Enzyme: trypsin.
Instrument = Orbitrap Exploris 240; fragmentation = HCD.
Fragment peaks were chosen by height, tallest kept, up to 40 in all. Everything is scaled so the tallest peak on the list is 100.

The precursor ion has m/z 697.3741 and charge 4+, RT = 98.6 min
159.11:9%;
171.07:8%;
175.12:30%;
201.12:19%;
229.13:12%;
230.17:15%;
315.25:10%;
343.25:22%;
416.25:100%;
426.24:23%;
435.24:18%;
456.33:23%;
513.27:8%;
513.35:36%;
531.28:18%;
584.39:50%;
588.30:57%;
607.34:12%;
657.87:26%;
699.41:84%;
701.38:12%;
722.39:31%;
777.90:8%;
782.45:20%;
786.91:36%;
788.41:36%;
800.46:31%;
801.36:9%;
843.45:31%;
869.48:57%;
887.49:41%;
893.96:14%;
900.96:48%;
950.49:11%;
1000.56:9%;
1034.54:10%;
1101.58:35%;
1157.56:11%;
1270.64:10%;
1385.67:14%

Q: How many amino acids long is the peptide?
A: It contains 25 residues.

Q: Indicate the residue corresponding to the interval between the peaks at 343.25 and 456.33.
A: With a residue mass of 113.08, leucine or isoleucine (L/I) matches the gap of 113.08.

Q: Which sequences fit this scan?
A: [+229.1629]-ILGADTSVDLEETGRVLSIGDGIAR 99%

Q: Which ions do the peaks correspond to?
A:
| m/z | ion |
|---|---|
| 175.12 | y1 |
| 201.12 | internal-LS |
| 229.13 | y2-NH3 |
| 230.17 | cleaved tag |
| 315.25 | a1 |
| 343.25 | b1 |
| 416.25 | y4 |
| 456.33 | b2 |
| 513.27 | y5-H2O |
| 513.35 | b3 |
| 531.28 | y5 |
| 584.39 | b4 |
| 588.30 | y6 |
| 607.34 | y12^2+ |
| 657.87 | y13^2+ |
| 699.41 | b5 |
| 701.38 | y7 |
| 722.39 | y14^2+ |
| 777.90 | y15-H2O^2+ |
| 782.45 | b6-H2O |
| 786.91 | y15^2+ |
| 788.41 | y8 |
| 800.46 | b6 |
| 843.45 | y16^2+ |
| 869.48 | b7-H2O |
| 887.49 | b7 |
| 893.96 | b15^2+ |
| 900.96 | y17^2+ |
| 950.49 | y18^2+ |
| 1000.56 | y10 |
| 1034.54 | b18-H2O^2+ |
| 1101.58 | b9 |
| 1157.56 | y23-NH3^2+ |

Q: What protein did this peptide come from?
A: ATP synthase F(1) complex subunit alpha, mitochondrial (Atp5f1a, Q03265), residues 59 to 83.

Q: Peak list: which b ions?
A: b1, b2, b3, b4, b5, b6, b7, b9 and b15.